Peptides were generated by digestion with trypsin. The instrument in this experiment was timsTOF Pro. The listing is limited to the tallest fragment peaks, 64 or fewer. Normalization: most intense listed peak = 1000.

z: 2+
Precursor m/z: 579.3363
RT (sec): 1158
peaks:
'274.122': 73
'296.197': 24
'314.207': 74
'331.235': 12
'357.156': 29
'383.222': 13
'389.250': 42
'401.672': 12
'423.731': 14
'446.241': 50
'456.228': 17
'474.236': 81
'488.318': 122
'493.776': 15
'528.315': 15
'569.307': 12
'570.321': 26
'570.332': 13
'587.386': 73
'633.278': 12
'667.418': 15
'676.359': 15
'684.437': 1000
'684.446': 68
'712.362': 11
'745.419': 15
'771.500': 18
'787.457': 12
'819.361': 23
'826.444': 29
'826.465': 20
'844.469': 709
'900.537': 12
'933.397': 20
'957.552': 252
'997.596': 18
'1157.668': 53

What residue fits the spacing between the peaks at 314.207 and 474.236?
Here the gap is 160.029, a match for cysteine (C) with carbamidomethylation with its residue mass of 160.031.

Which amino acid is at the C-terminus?
R, arginine.

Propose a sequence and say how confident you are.
SLIC(cam)PVVLTR (99%)

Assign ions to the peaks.
y6+ at 684.437, y7+ at 844.469, y8+ at 957.552, y4+ at 488.318, b4+ at 474.236, b3+ at 314.207, int IC(cam) at 274.122, y5+ at 587.386, p+ at 1157.668, a4+ at 446.241, y3+ at 389.250, int C(cam)PV at 357.156, b3-H2O+ at 296.197, y7-H2O+ at 826.465, b4-H2O+ at 456.228, y6-NH3+ at 667.418, p-H2O++ at 570.332

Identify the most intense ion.
You are looking at y6+ at m/z 684.437, which corresponds to the last 6 residues (PVVLTR), charge 1+.